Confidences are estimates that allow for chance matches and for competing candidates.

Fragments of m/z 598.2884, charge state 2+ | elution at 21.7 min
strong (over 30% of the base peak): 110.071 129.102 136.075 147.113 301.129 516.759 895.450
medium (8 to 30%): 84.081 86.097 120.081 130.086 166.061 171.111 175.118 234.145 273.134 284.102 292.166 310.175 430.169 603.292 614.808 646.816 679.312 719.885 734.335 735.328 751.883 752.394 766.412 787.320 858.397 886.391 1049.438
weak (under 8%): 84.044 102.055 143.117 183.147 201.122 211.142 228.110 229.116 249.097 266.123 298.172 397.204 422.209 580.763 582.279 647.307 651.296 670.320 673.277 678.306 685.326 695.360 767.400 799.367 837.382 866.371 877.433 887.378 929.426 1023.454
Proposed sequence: YHEALANYSK, very high
Modifications: none
Calculated mass: 1194.5669 Da
Error: -3.9 ppm
Matched intensity: 59%
Protein: SGTA homodimerisation domain-containing protein (A0A7M7R4I9)
Protein positions: 95-104
Measured neutral mass: 1194.562 Da
Residues whose order the peaks leave open: none
Marked peaks: y1 147.113 | y2 234.145 | y3 397.204 | y5 582.279 | y6 695.360 | y7 766.412 | y8 895.450 | y9++ 516.759 | b2 301.129 | b3 430.169 | b6 685.326 | b7 799.367 | y1-H2O 129.102 | y1-NH3 130.086 | y8-H2O 877.433 | a2 273.134 | immonium E-H2O 84.044 | immonium K-NH3 84.081 | immonium L/I 86.097 | immonium E 102.055 | immonium H 110.071 | immonium Y 136.075

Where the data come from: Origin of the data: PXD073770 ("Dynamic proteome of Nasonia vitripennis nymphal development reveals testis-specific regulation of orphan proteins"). organism=Nasonia vitripennis. The enzyme used for digestion was trypsin. The measurements were made on Q Exactive HF.